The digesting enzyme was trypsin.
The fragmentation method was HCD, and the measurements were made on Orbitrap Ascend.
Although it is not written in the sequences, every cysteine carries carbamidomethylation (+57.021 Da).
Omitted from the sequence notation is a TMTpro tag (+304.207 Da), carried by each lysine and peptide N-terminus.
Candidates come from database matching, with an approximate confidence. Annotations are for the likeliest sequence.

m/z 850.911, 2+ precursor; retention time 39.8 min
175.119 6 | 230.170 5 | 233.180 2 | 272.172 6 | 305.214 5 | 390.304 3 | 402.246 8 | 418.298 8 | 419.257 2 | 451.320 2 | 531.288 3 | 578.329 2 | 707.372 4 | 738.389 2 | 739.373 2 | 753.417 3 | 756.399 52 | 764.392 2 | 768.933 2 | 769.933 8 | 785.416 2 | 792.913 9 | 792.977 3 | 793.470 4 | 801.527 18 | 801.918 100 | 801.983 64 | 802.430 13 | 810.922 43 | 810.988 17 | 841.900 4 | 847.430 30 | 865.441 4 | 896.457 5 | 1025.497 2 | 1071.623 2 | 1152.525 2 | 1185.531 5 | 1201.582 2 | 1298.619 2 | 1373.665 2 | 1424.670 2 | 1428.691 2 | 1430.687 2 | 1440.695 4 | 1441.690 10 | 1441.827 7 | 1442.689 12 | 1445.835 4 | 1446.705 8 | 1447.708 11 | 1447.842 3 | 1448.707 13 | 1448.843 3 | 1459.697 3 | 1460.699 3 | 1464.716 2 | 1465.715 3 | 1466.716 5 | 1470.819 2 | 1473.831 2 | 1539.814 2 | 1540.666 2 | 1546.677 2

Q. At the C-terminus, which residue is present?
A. Arginine, symbol R.

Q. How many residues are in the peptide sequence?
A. Peptide length = 12 residues.

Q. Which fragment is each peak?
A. 801.918 -> precursor-H3PO4(2+), 756.399 -> y7, 847.430 -> b5-H3PO4, 402.246 -> y4, 418.298 -> b1, 175.119 -> y1, 305.214 -> intact tag, 896.457 -> y9-H3PO4, 1185.531 -> y11-H3PO4, 841.900 -> precursor-H2O(2+), 707.372 -> b3, 531.288 -> y5, 390.304 -> a1, 578.329 -> b2, 1025.497 -> y10-H3PO4, 738.389 -> y7-H2O, 764.392 -> b4, 739.373 -> y7-NH3, 1201.582 -> b8-H3PO4

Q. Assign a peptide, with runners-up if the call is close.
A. LCEGT[Phospho]PQEGGLR
Estimated confidence: fairly high, 90%

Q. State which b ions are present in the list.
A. b1, b2, b3 and b4.

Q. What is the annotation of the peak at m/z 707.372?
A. You are looking at b3 at m/z 707.372, which corresponds to the first 3 residues (LCE), charge 1+.

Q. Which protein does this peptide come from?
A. Protein AHNAK2 (AHNAK2, Q8IVF2), residues 404 to 415.